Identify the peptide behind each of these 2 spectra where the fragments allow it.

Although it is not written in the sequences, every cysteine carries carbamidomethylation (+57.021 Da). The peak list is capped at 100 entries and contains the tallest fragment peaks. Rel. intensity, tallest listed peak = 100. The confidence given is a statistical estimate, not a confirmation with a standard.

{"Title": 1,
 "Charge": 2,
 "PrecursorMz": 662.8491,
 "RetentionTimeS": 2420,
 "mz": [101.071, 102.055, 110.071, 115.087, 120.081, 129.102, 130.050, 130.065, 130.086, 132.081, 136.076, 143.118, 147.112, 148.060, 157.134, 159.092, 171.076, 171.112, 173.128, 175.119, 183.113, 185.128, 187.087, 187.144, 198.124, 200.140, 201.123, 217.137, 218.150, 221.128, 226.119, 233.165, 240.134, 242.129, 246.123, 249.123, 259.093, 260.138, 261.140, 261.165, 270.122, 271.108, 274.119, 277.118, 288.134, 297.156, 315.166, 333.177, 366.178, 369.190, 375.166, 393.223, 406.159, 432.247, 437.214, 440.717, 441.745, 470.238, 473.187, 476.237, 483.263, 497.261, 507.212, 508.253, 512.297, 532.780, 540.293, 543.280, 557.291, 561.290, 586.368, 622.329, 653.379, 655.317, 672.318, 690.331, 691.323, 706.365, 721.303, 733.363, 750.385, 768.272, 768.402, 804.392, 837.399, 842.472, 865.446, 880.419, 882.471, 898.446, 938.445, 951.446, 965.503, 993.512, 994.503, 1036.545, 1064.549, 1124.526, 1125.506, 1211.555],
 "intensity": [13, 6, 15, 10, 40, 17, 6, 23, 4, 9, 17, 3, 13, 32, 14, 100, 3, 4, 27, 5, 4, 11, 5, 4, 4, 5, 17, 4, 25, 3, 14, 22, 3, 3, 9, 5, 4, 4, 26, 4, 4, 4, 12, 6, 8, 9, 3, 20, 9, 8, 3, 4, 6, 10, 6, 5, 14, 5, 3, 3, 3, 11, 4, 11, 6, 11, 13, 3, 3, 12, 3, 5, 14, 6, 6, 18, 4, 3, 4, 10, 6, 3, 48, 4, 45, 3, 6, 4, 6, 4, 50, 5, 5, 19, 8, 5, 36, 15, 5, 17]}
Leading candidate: LFAAHLDPQALE (70%); else LAFAHLDPQALE (30%)
These differ by one swap of neighbours.
Fragment ions (top candidate): b7 at 768.402, Imm-F at 120.081, b10 at 1064.549, y1 at 148.060, a2 at 233.165, b9 at 993.512, Imm-H at 110.071, b6 at 653.379, b5 at 540.293, Imm-Q at 101.071, b9++ at 497.261, b10++ at 532.780, internal PQA at 297.156, internal HLD at 366.178, Imm-E at 102.055, y6 at 672.318, b7-H2O at 750.385, internal AHLD at 437.214, a5 at 512.297, y1-H2O at 130.050, internal AAHL at 393.223, y5 at 557.291

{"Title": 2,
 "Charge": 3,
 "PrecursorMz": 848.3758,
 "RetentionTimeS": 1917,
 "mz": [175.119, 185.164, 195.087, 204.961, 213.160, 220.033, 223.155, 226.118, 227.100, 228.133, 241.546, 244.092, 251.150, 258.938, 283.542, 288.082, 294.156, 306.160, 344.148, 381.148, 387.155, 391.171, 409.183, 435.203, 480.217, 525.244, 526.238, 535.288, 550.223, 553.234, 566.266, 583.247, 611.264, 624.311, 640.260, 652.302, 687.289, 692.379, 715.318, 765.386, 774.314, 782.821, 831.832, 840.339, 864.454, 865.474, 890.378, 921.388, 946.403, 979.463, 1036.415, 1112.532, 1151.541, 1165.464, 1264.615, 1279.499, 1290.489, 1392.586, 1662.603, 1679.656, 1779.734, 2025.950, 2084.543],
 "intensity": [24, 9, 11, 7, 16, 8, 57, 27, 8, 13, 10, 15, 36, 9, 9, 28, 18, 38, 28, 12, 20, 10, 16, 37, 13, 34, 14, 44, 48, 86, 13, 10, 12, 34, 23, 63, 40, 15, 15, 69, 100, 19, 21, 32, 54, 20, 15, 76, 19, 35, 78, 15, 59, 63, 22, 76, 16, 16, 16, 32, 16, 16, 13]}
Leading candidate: TAAN[Deamidated]GHVIVDGDINEDFSHDEMR (90%)
Fragment ions: y6 at 774.314, b6 at 553.234, y8 at 1036.415, y10 at 1279.499, y7 at 921.388, b8 at 765.386, y9 at 1165.464, b7 at 652.302, b12 at 1151.541, b9 at 864.454, y4 at 550.223, y5 at 687.289, y2 at 306.160, y3 at 435.203, b13-NH3++ at 624.311, a6 at 525.244, y14++ at 840.339, y14 at 1679.656, internal DGD at 288.082, y5++ at 344.148, b3-H2O at 226.118, y1 at 175.119, y10++ at 640.260, b13 at 1264.615, y14-NH3++ at 831.832, y13++ at 782.821, y16++ at 946.403, internal GHV at 294.156, internal N[Deamidated]GHV at 409.183, internal VI at 213.160, y11 at 1392.586, y14-NH3 at 1662.603, internal NE at 244.092, internal IN at 228.133, internal GH at 195.087, internal VI-CO at 185.164

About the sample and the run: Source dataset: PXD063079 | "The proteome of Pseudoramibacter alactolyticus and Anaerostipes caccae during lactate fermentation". Species in the dataset: Anaerostipes caccae and Pseudoramibacter alactolyticus. The proteins had been digested by trypsin. Precursors were fragmented using HCD; instrument: Q Exactive.